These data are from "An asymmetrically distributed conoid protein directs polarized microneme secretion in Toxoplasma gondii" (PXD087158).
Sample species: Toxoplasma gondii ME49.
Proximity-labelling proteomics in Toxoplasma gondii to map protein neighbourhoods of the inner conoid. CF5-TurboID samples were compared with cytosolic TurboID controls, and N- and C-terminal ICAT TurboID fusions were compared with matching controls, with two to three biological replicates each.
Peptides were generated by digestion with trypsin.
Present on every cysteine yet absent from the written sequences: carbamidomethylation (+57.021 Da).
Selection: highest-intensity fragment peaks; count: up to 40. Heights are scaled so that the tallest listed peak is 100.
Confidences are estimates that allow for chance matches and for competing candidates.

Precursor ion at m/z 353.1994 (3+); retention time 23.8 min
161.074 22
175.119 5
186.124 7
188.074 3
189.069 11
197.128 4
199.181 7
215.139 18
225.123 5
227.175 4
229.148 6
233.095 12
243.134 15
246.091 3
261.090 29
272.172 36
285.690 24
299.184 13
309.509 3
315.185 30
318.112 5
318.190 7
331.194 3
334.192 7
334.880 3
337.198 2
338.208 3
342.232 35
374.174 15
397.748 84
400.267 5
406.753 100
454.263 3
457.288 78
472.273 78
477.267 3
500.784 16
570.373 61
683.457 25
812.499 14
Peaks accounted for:
ion	m/z
y_1	175.119
y_2	272.172
y_3	400.267
y_4	457.288
y_4++	229.148
y_5	570.373
y_5++	285.690
y_6	683.457
y_6++	342.232
y_7	812.499
y_7++	406.753
y_8++	472.273
y_8+++	315.185
y_9++	500.784
y_9+++	334.192
b_3	246.091
y_7-H2O++	397.748
internal GM-CO	161.074
internal GK	186.124
internal GM	189.069
internal LL-CO	199.181
internal EL-CO	215.139
internal EL-H2O	225.123
internal LL	227.175
internal ME-CO	233.095
internal EL	243.134
internal ME	261.090
internal GME	318.112
internal MEL	374.174
Potential peptides:
1. GGMELLGKPR: 0.99
Molecular formula: C45H80N14O13S; Theoretical neutral mass: 1056.5750 Da; Precursor error: +1.3 ppm; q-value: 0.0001; Source protein: non-specific serine/threonine protein kinase (TGME49_253440, S8FAN7); Precursor neutral mass: 1056.576 Da; Stretches of unproven order: none